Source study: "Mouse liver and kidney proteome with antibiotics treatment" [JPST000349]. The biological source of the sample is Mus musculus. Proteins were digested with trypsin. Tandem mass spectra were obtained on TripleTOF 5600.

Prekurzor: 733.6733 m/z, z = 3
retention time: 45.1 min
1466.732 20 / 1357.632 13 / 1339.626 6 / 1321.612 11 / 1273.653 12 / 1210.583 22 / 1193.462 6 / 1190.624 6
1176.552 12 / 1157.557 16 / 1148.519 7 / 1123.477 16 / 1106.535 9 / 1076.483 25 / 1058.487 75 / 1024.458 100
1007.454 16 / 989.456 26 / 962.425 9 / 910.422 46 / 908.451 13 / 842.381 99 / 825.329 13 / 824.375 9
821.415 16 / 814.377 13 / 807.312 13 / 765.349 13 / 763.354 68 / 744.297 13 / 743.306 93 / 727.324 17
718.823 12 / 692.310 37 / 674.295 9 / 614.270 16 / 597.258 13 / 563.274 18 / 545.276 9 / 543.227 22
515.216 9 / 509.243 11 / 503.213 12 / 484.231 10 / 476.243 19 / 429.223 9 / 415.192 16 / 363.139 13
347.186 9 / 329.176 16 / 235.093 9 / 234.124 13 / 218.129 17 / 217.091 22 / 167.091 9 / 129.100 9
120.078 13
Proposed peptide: NHYQAEVFSVNFAESEEAK
Estimated confidence: 0.99
Modified residues: none; Formula: C97H139N25O34; Monoisotopic mass: 2197.9916 Da; Precursor error: +2.9 ppm; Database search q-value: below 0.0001; Neutral mass: 2197.998 Da; Order taken from the database: N1-Q4, E17-K19
Labelled peaks: 120.08 = immonium F, 329.18 = y(3)-H2O, 347.19 = y(3), 476.24 = y(4), 543.23 = b(4), 563.27 = y(5), 597.26 = y(11)-NH3++, 614.27 = b(5), 674.30 = y(6)-H2O, 692.31 = y(6), 718.82 = b(12)++, 743.31 = b(6), 763.35 = y(7), 824.38 = b(7)-H2O, 842.38 = b(7), 910.42 = y(8), 989.46 = b(8), 1024.46 = y(9), 1058.49 = b(9)-H2O, 1076.48 = b(9), 1157.56 = b(10)-H2O, 1339.63 = y(12)-H2O, 1357.63 = y(12)